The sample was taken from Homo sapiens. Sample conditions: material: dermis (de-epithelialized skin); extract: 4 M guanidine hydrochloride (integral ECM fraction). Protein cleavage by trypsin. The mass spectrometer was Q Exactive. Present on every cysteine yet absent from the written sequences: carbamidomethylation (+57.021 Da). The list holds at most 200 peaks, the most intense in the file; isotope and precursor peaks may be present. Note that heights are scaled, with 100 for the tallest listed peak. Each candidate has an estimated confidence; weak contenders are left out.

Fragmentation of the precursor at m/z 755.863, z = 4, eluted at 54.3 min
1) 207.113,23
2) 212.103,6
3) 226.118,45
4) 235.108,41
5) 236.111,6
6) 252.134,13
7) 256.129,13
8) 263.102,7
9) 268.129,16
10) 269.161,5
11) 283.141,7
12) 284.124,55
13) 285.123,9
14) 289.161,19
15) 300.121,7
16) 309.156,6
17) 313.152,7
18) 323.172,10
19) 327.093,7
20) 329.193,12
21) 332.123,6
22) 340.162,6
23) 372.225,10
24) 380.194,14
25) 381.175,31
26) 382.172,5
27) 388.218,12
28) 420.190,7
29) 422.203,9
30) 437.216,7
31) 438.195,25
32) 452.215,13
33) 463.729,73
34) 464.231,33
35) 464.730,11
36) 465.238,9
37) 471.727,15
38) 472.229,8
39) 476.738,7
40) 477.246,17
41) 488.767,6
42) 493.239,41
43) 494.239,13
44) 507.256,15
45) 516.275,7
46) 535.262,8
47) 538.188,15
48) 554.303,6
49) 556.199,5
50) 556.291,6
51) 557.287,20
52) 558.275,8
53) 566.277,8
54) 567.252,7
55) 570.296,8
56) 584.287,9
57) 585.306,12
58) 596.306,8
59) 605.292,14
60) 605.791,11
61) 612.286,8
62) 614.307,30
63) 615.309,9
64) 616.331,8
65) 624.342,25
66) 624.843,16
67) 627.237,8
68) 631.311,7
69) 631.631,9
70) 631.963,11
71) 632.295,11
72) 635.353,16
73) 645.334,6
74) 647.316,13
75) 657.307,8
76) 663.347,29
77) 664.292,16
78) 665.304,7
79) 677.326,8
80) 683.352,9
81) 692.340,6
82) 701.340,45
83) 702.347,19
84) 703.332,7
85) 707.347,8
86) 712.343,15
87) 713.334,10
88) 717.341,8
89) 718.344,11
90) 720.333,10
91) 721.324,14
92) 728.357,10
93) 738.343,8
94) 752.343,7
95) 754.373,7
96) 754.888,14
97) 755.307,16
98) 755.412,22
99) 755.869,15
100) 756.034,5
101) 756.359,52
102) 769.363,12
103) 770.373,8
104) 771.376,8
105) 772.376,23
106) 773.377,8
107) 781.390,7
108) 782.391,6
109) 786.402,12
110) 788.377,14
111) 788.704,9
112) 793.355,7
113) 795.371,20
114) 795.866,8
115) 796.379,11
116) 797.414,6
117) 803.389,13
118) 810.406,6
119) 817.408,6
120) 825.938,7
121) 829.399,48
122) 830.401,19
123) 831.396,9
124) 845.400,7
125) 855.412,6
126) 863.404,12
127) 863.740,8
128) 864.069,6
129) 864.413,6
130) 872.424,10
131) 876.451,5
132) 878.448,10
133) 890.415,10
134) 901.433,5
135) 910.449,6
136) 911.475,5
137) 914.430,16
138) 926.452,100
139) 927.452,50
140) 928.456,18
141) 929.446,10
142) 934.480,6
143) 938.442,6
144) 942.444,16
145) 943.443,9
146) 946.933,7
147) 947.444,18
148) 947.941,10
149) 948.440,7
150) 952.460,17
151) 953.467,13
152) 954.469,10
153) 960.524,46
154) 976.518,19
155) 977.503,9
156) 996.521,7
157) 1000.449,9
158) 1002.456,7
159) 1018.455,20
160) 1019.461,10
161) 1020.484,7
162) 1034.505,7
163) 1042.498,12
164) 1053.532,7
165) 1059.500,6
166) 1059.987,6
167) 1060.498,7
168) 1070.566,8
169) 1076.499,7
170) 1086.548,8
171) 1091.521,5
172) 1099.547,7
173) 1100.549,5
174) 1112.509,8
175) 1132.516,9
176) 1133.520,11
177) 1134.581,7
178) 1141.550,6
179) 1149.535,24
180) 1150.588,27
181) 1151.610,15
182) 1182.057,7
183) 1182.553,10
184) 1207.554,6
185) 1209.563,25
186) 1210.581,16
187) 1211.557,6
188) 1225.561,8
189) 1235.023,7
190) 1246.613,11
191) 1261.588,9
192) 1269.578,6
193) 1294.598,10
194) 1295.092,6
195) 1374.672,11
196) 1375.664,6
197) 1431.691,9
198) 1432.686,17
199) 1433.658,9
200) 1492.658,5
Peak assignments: y3 +GPR (329.193), y5 +PM (557.287), y6 +G (614.307), y7 +S (701.340), y8 +A (772.376), y9 +G (829.399), y10 +P (926.452), y10^2 (463.729), y12 +GE (1112.509), y13 +P (1209.563), y13^2 (605.292), y17^2 (795.371), y31^4 (713.334), b8 (663.347), b10 +PG (817.408), b13 +PQG (1099.547), b14 +F (1246.613), b15 +Q (1374.672), b16 +G (1431.691), b4-18 (323.172), b8-18 (645.334), a8 (635.353), PGA internal (226.118), GPP internal (252.134), P(+15.99)GP internal (268.129), GPQ internal (283.141), PGE internal (284.124), GPPG internal (309.156), PGAS internal (313.152), GPQG internal (340.162), PGPQ internal (380.194), PPGE internal (381.175), P(+15.99)GPPG internal (422.203), PGPQG internal (437.216), PGEPG internal (438.195), PPGAPG internal (477.246), P(+15.99)GPPGA internal (493.239), y10^2 M+1 (464.231), y10^2 M+2 (464.730), P(+15.99)GPPGA internal M+1 (494.239), y13^2 M+1 (605.791), y6 M+1 (615.309), y7 M+1 (702.347), y8 M+1 (773.377), y17^2 M+1 (795.866), y9 M+1 (830.401), y10 M+1 (927.452), y10 M+2 (928.456), b13 M+1 (1100.549), b15 M+1 (1375.664)
Putative peptide: GLP(+15.99)GPPGAPGPQGFQGPPGEPGEPGASGPMGPR (prob. 0.30); alternatively GLPGPP(+15.99)GAPGPQGFQGPPGEPGEPGASGPMGPR (prob. 0.10)
Same sequence; the site is what is uncertain.